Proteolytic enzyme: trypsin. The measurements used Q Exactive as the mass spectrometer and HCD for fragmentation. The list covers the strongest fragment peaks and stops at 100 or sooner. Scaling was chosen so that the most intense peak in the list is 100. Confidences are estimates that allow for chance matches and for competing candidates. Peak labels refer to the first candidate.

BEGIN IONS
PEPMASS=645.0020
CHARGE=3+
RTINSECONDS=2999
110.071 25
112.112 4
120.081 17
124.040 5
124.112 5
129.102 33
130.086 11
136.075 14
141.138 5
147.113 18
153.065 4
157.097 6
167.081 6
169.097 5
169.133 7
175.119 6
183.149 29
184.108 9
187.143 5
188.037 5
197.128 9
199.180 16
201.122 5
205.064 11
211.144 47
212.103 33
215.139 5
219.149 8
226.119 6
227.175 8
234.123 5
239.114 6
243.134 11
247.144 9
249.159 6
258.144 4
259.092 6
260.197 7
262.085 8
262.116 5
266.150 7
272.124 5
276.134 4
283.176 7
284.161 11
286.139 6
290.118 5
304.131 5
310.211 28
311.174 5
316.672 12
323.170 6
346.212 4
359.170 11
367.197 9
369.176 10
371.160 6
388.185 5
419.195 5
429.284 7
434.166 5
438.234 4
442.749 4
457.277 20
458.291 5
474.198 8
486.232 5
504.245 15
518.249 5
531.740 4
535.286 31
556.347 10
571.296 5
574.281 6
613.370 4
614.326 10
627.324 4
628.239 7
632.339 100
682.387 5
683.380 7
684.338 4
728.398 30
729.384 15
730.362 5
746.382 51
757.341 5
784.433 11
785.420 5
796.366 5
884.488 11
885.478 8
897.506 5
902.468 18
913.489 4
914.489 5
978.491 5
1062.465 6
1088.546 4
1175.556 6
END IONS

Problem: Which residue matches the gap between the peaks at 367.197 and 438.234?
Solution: Here the gap is 71.037, a match for alanine (A) with its residue mass of 71.037.

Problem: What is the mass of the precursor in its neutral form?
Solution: 1931.984 Da, found by subtracting 1.00728 from the m/z and multiplying the difference by 3.

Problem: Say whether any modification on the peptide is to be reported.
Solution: Modified: yes (oxidation on M10).

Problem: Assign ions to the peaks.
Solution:
mz,ion
632.339,y6
746.382,y7
211.144,b2
212.103,int NP
129.102,y1-H2O
535.286,y5
728.398,b7
183.149,a2
310.211,b3
457.277,b4
147.113,y1
902.468,y9
120.081,Imm-F
136.075,Imm-Y
316.672,y6++
884.488,b9
130.086,y1-NH3
205.064,int GM[+15.9949]
556.347,b5
367.197,y3
184.108,int NP-CO
247.144,int VF
219.149,int VF-CO
262.085,int GM[+15.9949]G
429.284,a4
266.150,int PPA
323.170,int PPAG
157.097,int VG
226.119,int PAG
419.195,int FVGD
486.232,int PPAGY
272.124,int VGD
169.097,int PA
304.131,int VGM[+15.9949]
613.370,b6
438.234,y4
1088.546,b11
346.212,int VFV

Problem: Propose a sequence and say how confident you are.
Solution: PLVFVGDVGM[+15.9949]GVNPPAGYK
Probability: 99%
Other candidates: nothing close

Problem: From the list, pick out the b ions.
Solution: b2, b3, b4, b5, b6, b7, b9 and b11.